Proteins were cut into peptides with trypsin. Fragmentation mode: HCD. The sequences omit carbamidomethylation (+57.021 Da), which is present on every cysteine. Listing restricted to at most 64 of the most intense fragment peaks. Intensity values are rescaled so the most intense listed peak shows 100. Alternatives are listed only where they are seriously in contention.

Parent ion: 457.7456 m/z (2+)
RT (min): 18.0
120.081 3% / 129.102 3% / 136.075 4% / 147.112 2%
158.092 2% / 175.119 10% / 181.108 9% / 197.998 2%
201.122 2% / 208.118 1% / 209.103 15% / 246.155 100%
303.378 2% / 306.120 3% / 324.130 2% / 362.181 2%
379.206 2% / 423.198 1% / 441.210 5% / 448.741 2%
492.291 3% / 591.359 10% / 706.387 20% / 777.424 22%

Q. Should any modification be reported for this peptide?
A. No.

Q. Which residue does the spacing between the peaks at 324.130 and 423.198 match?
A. Gap of 99.068 observed, consistent with residue mass 99.068 for valine (V).

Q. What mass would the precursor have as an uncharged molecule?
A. 913.477 Da [(m/z − 1.00728) × 2].

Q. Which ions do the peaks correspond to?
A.
- immonium F, 120.08
- y1-NH3, 158.09
- y1, 175.12
- a2, 181.11
- b2, 209.10
- b3-H2O, 306.12
- b3, 324.13
- y3-NH3, 362.18
- y3, 379.21
- b4, 423.20
- parent-H2O++, 448.74
- y4, 492.29
- y5, 591.36
- y6, 706.39
- y7, 777.42

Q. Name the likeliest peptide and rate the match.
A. HADVIGFR
Confidence: 0.99

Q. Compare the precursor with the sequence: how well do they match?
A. Since the calculated m/z is 457.7458, the error works out to -0.4 ppm.